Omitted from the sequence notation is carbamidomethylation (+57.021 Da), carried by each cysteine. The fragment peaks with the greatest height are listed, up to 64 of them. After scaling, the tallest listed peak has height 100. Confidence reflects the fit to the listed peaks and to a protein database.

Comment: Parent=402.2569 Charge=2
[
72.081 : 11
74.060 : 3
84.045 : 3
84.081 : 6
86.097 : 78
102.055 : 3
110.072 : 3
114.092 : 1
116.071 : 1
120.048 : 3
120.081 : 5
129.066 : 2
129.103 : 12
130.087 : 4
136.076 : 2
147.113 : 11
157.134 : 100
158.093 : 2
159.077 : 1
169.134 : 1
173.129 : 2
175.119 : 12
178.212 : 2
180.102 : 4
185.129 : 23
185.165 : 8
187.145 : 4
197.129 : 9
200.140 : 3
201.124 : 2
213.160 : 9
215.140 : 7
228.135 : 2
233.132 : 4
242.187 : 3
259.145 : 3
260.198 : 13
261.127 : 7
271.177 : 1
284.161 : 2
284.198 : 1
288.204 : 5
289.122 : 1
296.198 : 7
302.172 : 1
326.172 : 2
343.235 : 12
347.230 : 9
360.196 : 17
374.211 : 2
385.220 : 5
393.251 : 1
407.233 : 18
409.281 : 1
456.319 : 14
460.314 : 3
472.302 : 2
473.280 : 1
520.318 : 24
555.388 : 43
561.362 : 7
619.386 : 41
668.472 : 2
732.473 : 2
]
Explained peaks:
ion	m/z
y1 +K	147.113
y2 +L	260.198
y3 +M[Oxidation]	407.233
y4 +L	520.318
y5 +V	619.386
y6 +I	732.473
b2 +AI	185.129
b3 +V	284.198
y1-H2O	129.103
y1-NH3	130.087
y2-H2O	242.187
y3-CH4SO	343.235
y4-CH4SO	456.319
y5-CH4SO	555.388
y6-CH4SO	668.472
a2	157.134
precursor-H2O++	393.251
internal IV-CO	185.165
internal IV	213.160
internal LM[Oxidation]-CO	233.132
internal LM[Oxidation]	261.127
internal VLM[Oxidation]	360.196
internal LM[Oxidation]L	374.211
internal IVLM[Oxidation]	473.280
V immonium	72.081
K-NH3 immonium	84.081
L/I immonium	86.097
What it could be:
  AIVLM[Oxidation]LK, confident
Matched intensity: 79% | Order not shown by the fragments: none

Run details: This one is from Borreliella burgdorferi.